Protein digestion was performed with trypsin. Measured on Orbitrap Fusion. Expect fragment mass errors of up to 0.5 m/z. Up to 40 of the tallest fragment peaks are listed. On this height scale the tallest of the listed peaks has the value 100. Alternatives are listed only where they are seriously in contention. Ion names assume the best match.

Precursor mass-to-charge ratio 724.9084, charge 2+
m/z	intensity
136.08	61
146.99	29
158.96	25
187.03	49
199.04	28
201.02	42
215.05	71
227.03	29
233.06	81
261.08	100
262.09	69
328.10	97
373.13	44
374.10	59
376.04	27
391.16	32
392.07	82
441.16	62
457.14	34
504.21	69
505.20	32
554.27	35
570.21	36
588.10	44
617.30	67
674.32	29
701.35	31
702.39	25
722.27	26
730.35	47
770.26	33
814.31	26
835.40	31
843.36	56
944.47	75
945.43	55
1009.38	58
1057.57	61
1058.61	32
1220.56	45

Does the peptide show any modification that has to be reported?
None.

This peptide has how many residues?
The peptide is 12 residues long.

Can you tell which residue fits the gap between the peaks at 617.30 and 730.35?
A difference of 113.05 is observed; it matches leucine or isoleucine (L/I), residue mass 113.08.

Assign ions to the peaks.
m/z 146.99: y1 +K
m/z 262.09: y2 +D
m/z 391.16: y3 +E
m/z 504.21: y4 +I
m/z 617.30: y5 +L
m/z 730.35: y6 +L
m/z 843.36: y7 +L
m/z 944.47: y8 +T
m/z 1057.57: y9 +L
m/z 1220.56: y10 +Y
m/z 392.07: b3 +MPY
m/z 374.10: b3-H2O
m/z 588.10: b5-H2O
m/z 814.31: b7-H2O
m/z 201.02: a2
m/z 136.08: imm(Y)

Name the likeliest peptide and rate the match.
MPYLTLLLIEDK, 99%